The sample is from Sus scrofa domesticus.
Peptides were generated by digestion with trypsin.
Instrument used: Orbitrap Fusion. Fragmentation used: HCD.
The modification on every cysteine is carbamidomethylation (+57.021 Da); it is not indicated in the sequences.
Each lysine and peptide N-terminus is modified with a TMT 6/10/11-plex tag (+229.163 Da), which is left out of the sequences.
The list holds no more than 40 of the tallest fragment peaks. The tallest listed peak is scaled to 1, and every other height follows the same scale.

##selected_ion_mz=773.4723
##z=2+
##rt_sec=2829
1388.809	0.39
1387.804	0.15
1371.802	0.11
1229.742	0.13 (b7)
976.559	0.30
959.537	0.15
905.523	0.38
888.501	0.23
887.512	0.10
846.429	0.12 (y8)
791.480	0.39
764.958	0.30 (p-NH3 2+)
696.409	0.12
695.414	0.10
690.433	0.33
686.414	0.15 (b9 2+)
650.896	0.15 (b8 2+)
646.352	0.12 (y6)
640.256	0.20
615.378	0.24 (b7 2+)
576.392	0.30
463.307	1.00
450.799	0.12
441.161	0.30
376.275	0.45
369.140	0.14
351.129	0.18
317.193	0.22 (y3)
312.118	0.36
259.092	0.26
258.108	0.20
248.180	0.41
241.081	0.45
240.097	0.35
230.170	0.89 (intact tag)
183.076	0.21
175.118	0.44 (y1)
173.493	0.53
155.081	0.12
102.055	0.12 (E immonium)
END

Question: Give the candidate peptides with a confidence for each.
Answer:
1. LKAEVTEAAR [confident]

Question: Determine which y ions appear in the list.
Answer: y1, y3, y6 and y8.

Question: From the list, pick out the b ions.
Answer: b7, b8 and b9.

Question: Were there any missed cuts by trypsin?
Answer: Missed after K2; count 1.

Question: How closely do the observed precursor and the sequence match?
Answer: The deviation from the calculated m/z of 773.4719 is +0.6 ppm.